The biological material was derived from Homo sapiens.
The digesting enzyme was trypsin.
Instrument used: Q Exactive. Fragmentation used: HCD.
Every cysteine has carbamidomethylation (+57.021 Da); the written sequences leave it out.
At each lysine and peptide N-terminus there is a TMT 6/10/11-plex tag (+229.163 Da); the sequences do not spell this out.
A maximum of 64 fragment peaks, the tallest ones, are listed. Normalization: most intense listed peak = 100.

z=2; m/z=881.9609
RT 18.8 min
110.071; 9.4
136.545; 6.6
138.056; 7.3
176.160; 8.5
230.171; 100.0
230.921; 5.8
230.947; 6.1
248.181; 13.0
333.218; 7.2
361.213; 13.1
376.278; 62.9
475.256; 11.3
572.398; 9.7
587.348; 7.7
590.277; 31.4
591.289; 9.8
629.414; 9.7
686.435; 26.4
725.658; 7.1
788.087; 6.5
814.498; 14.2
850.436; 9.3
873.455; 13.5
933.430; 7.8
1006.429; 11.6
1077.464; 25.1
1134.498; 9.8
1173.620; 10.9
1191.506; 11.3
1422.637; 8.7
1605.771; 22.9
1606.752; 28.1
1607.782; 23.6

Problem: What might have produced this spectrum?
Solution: {"MNDSNSAGAGGPVK": "very high"}

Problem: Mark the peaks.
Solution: 230.171: tag ion; 333.218: a1; 361.213: b1; 376.278: y1; 475.256: b2; 572.398: y3; 590.277: b3; 629.414: y4; 686.435: y5; 814.498: y7; 873.455: parent-NH3^2+; 1006.429: b8; 1077.464: b9; 1134.498: b10; 1173.620: y11; 1191.506: b11